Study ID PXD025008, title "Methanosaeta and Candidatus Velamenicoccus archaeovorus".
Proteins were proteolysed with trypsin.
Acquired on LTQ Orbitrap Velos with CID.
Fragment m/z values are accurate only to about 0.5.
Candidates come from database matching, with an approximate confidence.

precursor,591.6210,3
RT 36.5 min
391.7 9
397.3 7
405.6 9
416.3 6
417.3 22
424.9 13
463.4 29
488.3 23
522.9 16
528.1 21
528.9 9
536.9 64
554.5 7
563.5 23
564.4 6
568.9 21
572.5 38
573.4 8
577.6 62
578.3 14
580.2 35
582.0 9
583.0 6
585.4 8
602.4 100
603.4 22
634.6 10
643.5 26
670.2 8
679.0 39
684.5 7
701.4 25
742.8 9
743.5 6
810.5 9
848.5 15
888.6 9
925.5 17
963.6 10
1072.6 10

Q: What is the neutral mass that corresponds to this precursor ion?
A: The neutral mass is 1771.841 Da, from (m/z − 1.00728) × 3.

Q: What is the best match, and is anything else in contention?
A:
  ANLHM[Oxidation]NLDFVNAQNR	99%

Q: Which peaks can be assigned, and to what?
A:
417.3,y3
424.9,y7^2+
463.4,b8^2+
488.3,y4
536.9,b9^2+
577.6,b10-18^2+
585.4,y5-17
602.4,y5
603.4,y5 iso1
643.5,b11^2+
679.0,b12^2+
684.5,y6-17
701.4,y6
742.8,b13^2+
810.5,b7
848.5,y7
925.5,b8
963.6,y8
1072.6,b9

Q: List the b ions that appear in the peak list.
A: b7, b8, b9, b11, b12 and b13.

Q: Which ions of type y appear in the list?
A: y3, y4, y5, y6, y7 and y8.

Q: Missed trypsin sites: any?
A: Zero.

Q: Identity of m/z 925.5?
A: m/z 925.5 = b8; the first 8 residues (ANLHMNLD), charge 1+.